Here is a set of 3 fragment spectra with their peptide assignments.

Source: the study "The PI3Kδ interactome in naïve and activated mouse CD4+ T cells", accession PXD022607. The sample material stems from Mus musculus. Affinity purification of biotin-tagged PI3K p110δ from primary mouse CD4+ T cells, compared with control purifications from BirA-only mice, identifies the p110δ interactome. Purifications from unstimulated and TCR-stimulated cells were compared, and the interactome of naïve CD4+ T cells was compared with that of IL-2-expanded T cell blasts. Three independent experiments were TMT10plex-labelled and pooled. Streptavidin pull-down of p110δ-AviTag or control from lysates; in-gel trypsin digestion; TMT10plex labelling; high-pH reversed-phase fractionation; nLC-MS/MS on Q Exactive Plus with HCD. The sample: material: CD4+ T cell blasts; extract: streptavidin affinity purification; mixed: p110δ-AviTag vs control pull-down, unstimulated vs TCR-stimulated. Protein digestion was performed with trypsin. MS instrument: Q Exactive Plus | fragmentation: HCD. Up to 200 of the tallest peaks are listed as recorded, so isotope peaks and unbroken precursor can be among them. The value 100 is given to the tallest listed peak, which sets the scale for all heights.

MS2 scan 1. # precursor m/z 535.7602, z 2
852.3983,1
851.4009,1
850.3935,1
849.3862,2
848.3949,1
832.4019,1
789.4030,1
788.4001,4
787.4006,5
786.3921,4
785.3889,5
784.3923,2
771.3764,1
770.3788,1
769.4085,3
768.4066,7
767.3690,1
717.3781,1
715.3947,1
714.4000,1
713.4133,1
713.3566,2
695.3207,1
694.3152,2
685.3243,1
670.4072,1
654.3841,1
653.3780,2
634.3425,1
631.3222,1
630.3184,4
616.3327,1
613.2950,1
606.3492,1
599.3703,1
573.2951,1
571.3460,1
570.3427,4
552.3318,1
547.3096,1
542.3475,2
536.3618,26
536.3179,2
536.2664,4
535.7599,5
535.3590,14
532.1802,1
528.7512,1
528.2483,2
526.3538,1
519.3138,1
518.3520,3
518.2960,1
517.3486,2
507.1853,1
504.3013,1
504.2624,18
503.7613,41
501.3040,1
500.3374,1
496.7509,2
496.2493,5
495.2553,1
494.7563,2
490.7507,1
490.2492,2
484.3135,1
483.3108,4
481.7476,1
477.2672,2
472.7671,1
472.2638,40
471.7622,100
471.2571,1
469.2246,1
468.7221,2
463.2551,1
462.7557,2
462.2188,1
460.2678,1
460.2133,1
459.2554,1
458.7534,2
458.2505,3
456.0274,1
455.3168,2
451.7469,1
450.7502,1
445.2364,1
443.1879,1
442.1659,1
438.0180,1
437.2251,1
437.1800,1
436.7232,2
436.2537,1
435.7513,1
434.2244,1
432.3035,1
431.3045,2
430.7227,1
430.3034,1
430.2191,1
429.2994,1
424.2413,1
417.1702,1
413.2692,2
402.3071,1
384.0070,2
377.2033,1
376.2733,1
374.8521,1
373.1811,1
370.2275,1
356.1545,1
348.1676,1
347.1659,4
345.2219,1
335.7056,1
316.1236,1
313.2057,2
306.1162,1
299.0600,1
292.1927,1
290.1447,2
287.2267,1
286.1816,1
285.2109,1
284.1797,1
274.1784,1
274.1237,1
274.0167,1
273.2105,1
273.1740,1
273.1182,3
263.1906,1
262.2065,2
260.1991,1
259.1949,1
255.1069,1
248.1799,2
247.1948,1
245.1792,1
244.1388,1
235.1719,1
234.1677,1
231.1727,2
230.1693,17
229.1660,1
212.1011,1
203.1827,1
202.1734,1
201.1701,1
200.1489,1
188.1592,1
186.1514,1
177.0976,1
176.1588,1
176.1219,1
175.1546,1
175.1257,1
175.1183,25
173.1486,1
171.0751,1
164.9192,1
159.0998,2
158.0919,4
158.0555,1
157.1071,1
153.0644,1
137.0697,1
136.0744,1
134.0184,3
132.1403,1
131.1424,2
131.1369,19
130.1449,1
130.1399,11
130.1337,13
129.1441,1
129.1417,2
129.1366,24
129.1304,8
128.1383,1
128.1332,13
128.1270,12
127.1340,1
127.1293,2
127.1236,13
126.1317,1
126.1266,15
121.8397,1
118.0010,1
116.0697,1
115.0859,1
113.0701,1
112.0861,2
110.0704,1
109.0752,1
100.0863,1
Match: (tmt)-M(ox)GLSM(ox)DR 90%
Precursor error: -3.8 ppm
Explained intensity: 46%
Cleavages seen: 6 of 6
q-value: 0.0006
Interpreted peaks: imm. R-NH3 (112.0861); reporter ion (126.1266); reporter ion (126.1317); reporter ion (127.1236); reporter ion (127.1293); reporter ion (127.1340); reporter ion (128.1270); reporter ion (128.1332); reporter ion (128.1383); reporter ion (129.1304); reporter ion (129.1366); reporter ion (129.1417); reporter ion (129.1441); reporter ion (130.1337); reporter ion (130.1399); reporter ion (130.1449); reporter ion (131.1369); reporter ion (131.1424); reporter ion iso1 (132.1403); y1-H2O+ (157.1071); y1-NH3+ (158.0919); y1+ (175.1183); y1+ iso1 (176.1219); cleaved tag (230.1693); cleaved tag iso1 (231.1727); y2-NH3+ (273.1182); y2+ (290.1447); b2-CH4SO+ (370.2275); y3-CH4SO+ (373.1811); b1+ (377.2033); b2+ (434.2244); y3+ (437.1800); y4-CH4SO+ (460.2133); b3-CH4SO+ (483.3108); b3-CH4SO+ iso1 (484.3135); p-CH4SO++ (503.7613); p-CH4SO++ iso1 (504.2624); y4-NH3+ (507.1853); a3+ (519.3138); p++ (535.7599); p++ iso1 (536.2664); b3+ (547.3096); b4-CH4SO+ (570.3427); b4-CH4SO+ iso1 (571.3460); y5-CH4SO+ (573.2951); a4+ (606.3492); b4-H2O+ (616.3327); y6-CH4SO+ (630.3184); y6-CH4SO+ iso1 (631.3222); b4+ (634.3425); y6+ (694.3152); y6+ iso1 (695.3207); b5-CH4SO+ (717.3781); b6-CH4SO+ (832.4019)

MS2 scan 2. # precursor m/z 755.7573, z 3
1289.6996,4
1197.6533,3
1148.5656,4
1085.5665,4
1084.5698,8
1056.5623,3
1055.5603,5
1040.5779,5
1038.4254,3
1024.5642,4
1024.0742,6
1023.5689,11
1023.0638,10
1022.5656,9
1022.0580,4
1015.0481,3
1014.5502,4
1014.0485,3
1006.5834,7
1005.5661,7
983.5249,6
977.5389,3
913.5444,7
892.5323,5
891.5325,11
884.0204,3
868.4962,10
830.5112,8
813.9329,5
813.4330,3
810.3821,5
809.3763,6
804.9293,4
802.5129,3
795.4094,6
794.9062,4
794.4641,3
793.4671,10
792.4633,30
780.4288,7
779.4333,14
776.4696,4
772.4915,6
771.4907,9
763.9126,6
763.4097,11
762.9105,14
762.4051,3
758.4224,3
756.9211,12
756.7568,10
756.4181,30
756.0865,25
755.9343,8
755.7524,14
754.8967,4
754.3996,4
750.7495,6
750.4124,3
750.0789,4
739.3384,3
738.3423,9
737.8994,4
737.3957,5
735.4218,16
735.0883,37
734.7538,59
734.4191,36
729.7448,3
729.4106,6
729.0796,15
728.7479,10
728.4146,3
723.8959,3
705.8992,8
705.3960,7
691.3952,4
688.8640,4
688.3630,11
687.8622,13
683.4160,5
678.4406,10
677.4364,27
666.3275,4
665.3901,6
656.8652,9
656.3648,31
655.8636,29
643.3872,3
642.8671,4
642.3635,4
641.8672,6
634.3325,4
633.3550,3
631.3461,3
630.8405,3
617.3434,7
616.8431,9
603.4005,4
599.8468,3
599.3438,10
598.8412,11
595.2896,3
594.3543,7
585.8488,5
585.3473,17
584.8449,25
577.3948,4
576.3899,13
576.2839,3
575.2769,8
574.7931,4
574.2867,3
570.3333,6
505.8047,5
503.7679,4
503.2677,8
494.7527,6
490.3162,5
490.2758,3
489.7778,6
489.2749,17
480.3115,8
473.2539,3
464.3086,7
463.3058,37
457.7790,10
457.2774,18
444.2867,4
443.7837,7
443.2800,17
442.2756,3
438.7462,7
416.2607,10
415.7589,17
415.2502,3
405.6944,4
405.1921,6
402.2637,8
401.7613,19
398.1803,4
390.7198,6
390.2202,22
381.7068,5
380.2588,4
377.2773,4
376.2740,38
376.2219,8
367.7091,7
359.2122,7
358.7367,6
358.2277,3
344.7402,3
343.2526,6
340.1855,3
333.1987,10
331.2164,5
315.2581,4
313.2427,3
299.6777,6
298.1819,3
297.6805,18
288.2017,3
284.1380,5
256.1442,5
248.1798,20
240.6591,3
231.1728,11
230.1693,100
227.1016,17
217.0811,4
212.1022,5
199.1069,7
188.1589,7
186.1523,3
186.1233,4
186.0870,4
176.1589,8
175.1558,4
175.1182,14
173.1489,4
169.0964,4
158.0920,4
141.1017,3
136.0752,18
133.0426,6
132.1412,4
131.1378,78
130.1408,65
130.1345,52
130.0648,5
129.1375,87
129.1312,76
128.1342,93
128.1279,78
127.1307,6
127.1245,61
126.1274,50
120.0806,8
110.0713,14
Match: (tmt)-EK(tmt)NM(ox)PWNVDTLSK(tmt) 90%
Precursor error: +2.5 ppm
Explained intensity: 58%
Cleavages seen: 11 of 12
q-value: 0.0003
Protein match: Hsp90 co-chaperone Cdc37 (Cdc37, Q61081)
Protein positions: 110-122
Interpreted peaks: reporter ion (126.1274); reporter ion (127.1245); reporter ion (127.1307); reporter ion (128.1279); reporter ion (128.1342); reporter ion (129.1312); reporter ion (129.1375); reporter ion (130.1345); reporter ion (130.1408); reporter ion (131.1378); reporter ion iso1 (132.1412); cleaved tag (230.1693); cleaved tag iso1 (231.1728); a1+ (331.2164); b2++ (358.7367); b1+ (359.2122); y1+ (376.2740); y1+ iso1 (377.2773); PWN internal (398.1803); b3++ (415.7589); b3++ iso1 (416.2607); y2+ (463.3058); y2+ iso1 (464.3086); b4++ (489.2749); b4++ iso1 (489.7778); b4++ iso2 (490.2758); y3+ (576.3899); y3+ iso1 (577.3948); b6++ (630.8405); b6++ iso1 (631.3461); y4+ (677.4364); y4+ iso1 (678.4406); b7++ (687.8622); b7++ iso1 (688.3630); b7++ iso2 (688.8640); p-CH4SO+++ (734.4191); p-CH4SO+++ iso1 (734.7538); p-CH4SO+++ iso2 (735.0883); p-CH4SO+++ iso3 (735.4218); b8++ (737.3957); b8++ iso1 (737.8994); p-NH3+++ (750.0789); p-NH3+++ iso1 (750.4124); p-NH3+++ iso2 (750.7495); p+++ (755.7524); p+++ iso1 (756.0865); p+++ iso2 (756.4181); p+++ iso3 (756.7568); y5+ (792.4633); y5+ iso1 (793.4671); y5+ iso2 (794.4641); b9++ (794.9062); b9++ iso1 (795.4094); a3+ (802.5129); b3+ (830.5112); y6+ (891.5325); y6+ iso1 (892.5323); b4-CH4SO+ (913.5444); b4+ (977.5389); y7+ (1005.5661)

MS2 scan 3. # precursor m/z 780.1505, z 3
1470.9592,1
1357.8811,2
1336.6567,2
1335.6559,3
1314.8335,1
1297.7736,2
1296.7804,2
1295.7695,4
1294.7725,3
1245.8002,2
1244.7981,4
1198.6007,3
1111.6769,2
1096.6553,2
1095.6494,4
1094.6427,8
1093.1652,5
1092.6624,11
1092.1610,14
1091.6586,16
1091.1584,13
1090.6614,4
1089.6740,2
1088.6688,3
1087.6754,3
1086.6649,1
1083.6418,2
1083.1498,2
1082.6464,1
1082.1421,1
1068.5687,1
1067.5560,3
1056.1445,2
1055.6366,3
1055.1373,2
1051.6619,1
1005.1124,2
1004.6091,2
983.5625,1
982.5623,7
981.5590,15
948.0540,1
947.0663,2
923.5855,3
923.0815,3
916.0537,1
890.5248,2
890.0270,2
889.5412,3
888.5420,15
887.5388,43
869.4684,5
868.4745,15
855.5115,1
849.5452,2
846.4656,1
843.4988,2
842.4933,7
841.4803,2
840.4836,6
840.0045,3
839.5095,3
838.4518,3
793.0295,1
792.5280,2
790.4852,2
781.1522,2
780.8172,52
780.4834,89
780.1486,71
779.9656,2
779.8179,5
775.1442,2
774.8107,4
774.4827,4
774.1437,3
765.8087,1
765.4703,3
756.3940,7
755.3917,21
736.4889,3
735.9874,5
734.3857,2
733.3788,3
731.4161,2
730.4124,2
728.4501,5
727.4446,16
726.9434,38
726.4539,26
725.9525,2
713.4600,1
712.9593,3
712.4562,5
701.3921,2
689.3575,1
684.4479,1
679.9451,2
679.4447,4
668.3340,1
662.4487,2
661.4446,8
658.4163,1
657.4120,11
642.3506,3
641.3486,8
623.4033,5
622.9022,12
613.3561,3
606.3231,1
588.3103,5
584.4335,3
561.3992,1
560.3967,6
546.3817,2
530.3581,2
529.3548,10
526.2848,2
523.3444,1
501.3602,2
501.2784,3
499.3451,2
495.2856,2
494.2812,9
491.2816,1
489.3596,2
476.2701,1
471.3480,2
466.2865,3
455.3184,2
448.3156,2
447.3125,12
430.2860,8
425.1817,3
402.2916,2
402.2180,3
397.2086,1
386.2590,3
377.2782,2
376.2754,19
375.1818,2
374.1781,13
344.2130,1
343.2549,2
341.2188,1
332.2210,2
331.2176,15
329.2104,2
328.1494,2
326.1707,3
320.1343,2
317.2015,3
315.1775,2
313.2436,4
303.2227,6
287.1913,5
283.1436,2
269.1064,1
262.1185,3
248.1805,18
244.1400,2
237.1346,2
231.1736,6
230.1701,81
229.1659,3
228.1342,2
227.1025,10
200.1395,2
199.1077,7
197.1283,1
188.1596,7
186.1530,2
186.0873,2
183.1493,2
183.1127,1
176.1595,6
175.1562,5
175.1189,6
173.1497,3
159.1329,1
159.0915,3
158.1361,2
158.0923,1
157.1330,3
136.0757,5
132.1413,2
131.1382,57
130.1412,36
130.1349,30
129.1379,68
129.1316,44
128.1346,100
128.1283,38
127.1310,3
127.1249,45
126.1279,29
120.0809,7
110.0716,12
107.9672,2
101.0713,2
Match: (tmt)-TYFNILIK(tmt)PETLAK(tmt) 99%
Precursor error: +0.7 ppm
Explained intensity: 74%
Cleavages seen: 13 of 13
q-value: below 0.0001
Protein match: Nardilysin (Nrdc, Q8BHG1)
Protein positions: 812-825
Interpreted peaks: imm. F (120.0809); reporter ion (126.1279); reporter ion (127.1249); reporter ion (127.1310); reporter ion (128.1283); reporter ion (128.1346); reporter ion (129.1316); reporter ion (129.1379); reporter ion (130.1349); reporter ion (130.1412); reporter ion (131.1382); reporter ion iso1 (132.1413); imm. Y (136.0757); PE-CO internal (199.1077); NI-CO internal (200.1395); PE internal (227.1025); NI internal (228.1342); cleaved tag (230.1701); cleaved tag iso1 (231.1736); FN internal (262.1185); a1+ (303.2227); PET internal (328.1494); b1+ (331.2176); b1+ iso1 (332.2210); NIL internal (341.2188); y1+ (376.2754); y1+ iso1 (377.2782); YFN internal (425.1817); y2-NH3+ (430.2860); y2+ (447.3125); y2+ iso1 (448.3156); K(tmt)P internal (455.3184); a2+ (466.2865); IK(tmt) internal (471.3480); b2-H2O+ (476.2701); b2+ (494.2812); b2+ iso1 (495.2856); y3+ (560.3967); y3+ iso1 (561.3992); LIK(tmt) internal (584.4335); a3+ (613.3561); y7++ (622.9022); y7++ iso1 (623.4033); b3+ (641.3486); b3+ iso1 (642.3506); y4+ (661.4446); y4+ iso1 (662.4487); y8++ (679.4447); y8++ iso1 (679.9451); b8++ (726.4539); y9++ (735.9874); y9++ iso1 (736.4889); b4+ (755.3917); b4+ iso1 (756.3940); p-H2O+++ (774.1437); p-H2O+++ iso1 (774.4827); p-H2O+++ iso2 (774.8107); p-H2O+++ iso3 (775.1442); p+++ (780.1486); p+++ iso1 (780.4834); p+++ iso2 (780.8172); p+++ iso3 (781.1522); y5+ (790.4852); y10++ (792.5280); y10++ iso1 (793.0295); b10++ (839.5095); b10++ iso1 (840.0045); a5+ (840.4836); a5+ iso1 (841.4803); y11++ (849.5452); b5+ (868.4745); y6+ (887.5388); y6+ iso1 (888.5420); y6+ iso2 (889.5412); b11++ (890.0270); b11++ iso1 (890.5248); y12++ (923.0815); y12++ iso1 (923.5855); b6+ (981.5590); b6+ iso1 (982.5623); b6+ iso2 (983.5625); y13++ (1004.6091); y13++ iso1 (1005.1124); b7+ (1094.6427); b7+ iso1 (1095.6494); b7+ iso2 (1096.6553); y7+ (1244.7981); y7+ iso1 (1245.8002); y8+ (1357.8811); y9+ (1470.9592)